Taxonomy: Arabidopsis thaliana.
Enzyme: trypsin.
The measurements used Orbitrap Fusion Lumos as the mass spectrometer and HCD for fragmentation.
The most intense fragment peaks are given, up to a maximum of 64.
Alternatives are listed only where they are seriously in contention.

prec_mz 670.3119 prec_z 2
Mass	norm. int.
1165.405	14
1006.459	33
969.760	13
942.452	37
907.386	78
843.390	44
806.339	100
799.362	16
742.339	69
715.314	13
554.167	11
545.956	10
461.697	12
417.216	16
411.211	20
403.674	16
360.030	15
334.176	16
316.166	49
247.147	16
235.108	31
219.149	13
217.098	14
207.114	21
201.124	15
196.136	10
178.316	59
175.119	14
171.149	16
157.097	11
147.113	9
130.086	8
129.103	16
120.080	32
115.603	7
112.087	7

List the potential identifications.
FSVVTPEEM(ox)ER - high

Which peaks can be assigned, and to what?
y1: 175.119
y6: 806.339
y6^2+: 403.674
y7: 907.386
y8: 1006.459
b2: 235.108
b3: 334.176
y6-CH4SO: 742.339
y7-CH4SO: 843.390
y8-CH4SO: 942.452
b2-H2O: 217.098
b3-H2O: 316.166
a2: 207.114
int(VT): 201.124
immonium R-NH3: 112.087
immonium F: 120.080